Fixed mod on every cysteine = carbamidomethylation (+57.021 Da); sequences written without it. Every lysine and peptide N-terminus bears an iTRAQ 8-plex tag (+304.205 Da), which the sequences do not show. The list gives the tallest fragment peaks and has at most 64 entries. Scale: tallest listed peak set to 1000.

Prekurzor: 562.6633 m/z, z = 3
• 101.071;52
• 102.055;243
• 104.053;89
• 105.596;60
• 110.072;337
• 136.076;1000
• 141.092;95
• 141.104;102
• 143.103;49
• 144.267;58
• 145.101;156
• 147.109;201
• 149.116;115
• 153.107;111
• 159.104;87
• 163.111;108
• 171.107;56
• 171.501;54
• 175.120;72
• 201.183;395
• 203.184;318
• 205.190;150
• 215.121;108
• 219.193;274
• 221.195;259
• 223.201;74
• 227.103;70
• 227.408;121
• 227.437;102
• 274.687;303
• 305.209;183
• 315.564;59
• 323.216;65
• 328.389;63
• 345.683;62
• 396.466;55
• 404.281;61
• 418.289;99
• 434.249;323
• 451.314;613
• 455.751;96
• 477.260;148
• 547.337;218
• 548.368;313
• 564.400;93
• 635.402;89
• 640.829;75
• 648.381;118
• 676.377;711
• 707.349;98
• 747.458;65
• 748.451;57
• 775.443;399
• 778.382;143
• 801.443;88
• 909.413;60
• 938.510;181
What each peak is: 451.31 (y_1+ +K), 548.37 (y_2+ +P), 274.69 (y_2++), 635.40 (y_3+ +S), 434.25 (b_1+ +E), 547.34 (b_2+ +L), 676.38 (b_3+ +E), 775.44 (b_4+ +V), 938.51 (b_5+ +Y), 648.38 (a_3+), 102.06 (E immonium), 136.08 (Y immonium), 305.21 (whole tag)
Rank 1: ELEVYISPK, 90%
Elemental formula: C64[13C]14H128N16[15N]2O22
Precursor error: -10.7 ppm
Intensity explained: 48%
Cleavages seen: 8 of 8
Order taken from the database: none

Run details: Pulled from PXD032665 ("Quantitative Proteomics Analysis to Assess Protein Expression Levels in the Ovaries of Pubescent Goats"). The material is from Capra hircus. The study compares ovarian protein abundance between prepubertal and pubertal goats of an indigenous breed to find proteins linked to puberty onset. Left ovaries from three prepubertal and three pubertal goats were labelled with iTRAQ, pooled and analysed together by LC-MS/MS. Conditions of this sample: strain: Anhui white goat; material: ovary; itraq mix: prepubertal and pubertal ovaries. The digest was prepared with trypsin. MS instrument: Q Exactive HF.